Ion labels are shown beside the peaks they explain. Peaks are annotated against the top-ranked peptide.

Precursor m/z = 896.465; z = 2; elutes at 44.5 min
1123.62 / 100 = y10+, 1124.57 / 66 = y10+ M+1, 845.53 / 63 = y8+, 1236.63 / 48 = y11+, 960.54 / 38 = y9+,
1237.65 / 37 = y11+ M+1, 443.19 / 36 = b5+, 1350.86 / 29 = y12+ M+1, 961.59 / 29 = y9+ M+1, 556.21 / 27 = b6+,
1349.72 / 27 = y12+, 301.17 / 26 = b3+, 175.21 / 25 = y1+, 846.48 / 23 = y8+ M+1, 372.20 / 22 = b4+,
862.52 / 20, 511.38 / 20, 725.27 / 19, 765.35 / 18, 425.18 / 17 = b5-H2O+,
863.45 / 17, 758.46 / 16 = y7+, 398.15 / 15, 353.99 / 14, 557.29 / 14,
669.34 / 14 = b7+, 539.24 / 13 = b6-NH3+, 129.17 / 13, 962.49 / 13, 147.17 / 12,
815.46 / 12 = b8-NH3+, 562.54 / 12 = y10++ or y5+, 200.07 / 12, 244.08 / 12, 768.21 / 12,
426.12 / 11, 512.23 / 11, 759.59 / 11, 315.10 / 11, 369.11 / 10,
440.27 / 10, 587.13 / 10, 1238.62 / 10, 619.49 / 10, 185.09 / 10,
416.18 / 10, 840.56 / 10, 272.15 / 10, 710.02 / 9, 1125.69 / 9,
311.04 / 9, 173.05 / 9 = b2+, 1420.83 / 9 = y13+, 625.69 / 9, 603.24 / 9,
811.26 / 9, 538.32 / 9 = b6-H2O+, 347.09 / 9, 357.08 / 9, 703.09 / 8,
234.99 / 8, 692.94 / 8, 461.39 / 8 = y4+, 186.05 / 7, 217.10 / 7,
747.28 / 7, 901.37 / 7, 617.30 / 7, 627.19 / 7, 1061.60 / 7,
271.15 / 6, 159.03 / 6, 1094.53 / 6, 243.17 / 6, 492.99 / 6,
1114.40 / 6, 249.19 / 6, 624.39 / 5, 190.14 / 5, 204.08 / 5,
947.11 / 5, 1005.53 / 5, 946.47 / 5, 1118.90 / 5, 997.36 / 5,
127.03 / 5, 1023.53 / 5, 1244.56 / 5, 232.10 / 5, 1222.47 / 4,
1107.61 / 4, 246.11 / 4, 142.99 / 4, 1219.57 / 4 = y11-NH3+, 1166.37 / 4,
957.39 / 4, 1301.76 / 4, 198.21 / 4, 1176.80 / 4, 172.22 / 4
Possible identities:
1) GDQAALIYDSPVTGTKR | 99%
PTMs: none | Elemental formula: C77H126N22O27 | Backbone bonds with an ion: 11 of 16 | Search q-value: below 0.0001 | From protein: AMP-dependent synthetase and ligase (MSMEI_5255, I7FS83) | Location: 67-83 | Protein's organism: Mycolicibacterium smegmatis | Observed mass: 1790.915 Da | Order taken from the database: G1-D2, P11-T13, G14-K16

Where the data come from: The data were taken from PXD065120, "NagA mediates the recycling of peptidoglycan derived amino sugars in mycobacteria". Material from Mycolicibacterium smegmatis was analysed. Digested with trypsin. What were the spectra measured on? Orbitrap Fusion. Low-resolution MS/MS; allow 0.5 m/z on fragment masses.